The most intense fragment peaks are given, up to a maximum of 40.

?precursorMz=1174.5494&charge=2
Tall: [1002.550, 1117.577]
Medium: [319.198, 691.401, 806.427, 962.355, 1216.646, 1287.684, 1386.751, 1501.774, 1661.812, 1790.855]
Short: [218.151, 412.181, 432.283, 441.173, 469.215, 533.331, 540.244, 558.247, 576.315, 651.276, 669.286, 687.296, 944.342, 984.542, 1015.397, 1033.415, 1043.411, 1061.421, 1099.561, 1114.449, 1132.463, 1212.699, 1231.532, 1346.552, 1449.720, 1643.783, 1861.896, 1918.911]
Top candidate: VGDGTGAEC[Carbamidomethyl]DVAVDPVDGTTLTAK
Est. probability: 0.99
PTMs: carbamidomethylation on C9
Mass error: -0.3 ppm
Cleavages seen: 16 of 23
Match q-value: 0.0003
Source protein: Fructose-1,6-bisphosphatase (glpX, A0ABY3YZG8)
Residues: 88-111
Protein's organism: Streptomyces rimosus
Observed mass: 2347.084 Da
Order not shown by the fragments: V1-T5, P15-V16, G18-T19, A23-K24
Peak assignments:
y2	218.15
y3	319.20
y4	432.28
y5	533.33
y7	691.40
y8	806.43
y10	1002.55
y11	1117.58
y12	1216.65
y13	1287.68
y14	1386.75
y15	1501.77
y16	1661.81
y17	1790.86
y18	1861.90
y19	1918.91
b8	687.30
b10	962.36
b11	1061.42
b12	1132.46
b13	1231.53
b14	1346.55
y10-H2O	984.54
y11-H2O	1099.56
b5-H2O	412.18
b7-H2O	540.24
b8-H2O	669.29
b10-H2O	944.34
b11-H2O	1043.41
b12-H2O	1114.45

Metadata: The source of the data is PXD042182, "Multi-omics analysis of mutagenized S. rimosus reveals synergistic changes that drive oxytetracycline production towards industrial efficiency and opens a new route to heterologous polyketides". The sample analysed here came from Streptomyces rimosus subsp. rimosus. Sample details: material: cells. Digestion of the proteins employed trypsin. Instrument = Q Exactive HF. Charge deconvolution was applied to those fragments whose charge was readable.